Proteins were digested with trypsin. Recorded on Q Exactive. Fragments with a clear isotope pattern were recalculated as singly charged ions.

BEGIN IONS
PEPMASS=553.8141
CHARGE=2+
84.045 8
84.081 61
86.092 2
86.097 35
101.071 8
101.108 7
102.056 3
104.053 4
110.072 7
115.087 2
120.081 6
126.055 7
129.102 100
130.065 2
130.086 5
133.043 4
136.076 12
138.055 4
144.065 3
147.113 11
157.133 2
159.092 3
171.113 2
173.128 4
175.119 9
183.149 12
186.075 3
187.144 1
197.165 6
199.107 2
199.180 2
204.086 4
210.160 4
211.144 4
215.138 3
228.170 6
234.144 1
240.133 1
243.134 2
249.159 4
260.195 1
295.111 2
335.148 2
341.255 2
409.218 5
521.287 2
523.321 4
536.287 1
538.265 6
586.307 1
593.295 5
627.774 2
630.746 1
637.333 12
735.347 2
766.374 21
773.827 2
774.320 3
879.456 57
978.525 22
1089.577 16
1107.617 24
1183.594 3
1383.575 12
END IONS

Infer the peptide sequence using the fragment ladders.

Precursor (2+) at m/z 553.8141: neutral mass 1105.614 Da.

y ladder, starting at 19.018 for water plus a proton, read from the C-terminus:
y1 175.119: +156.101 = R
y3 409.218: +234.099 = possibly A + Y, or F + S, or H + P
y4 538.265: +129.047 = E
y5 637.333: +99.068 = V
y6 766.374: +129.041 = E
y7 879.456: +113.082 = L/I
y8 978.525: +99.069 = V
Mass difference, last y ion to MH+: 128.10 = K

The b ions, taken from the N-terminus, build up from a proton (1.007):
b2 228.170: +227.163 = possibly K + V
b3 341.255: +113.085 = L/I

Combined: KVLEVE[234.099]R. These steps give only the mass of each gap. Mass does not tell L from I, so L stands for either.

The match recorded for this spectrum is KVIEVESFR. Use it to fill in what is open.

Gap 234.099 -> SF (234.100)
Whole peptide: calculated 1105.613 Da, measured 1105.614.

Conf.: confident
Annotation: {"y1": 175.119, "y3": 409.218, "y4": 538.265, "y5": 637.333, "y6": 766.374, "y7": 879.456, "y8": 978.525, "b2": 228.170, "b3": 341.255, "b2-H2O": 210.160, "b2-NH3": 211.144, "a1": 101.108, "imm. E-H2O": 84.045, "imm. K-NH3": 84.081, "imm. L/I": 86.097, "imm. E": 102.056, "imm. F": 120.081}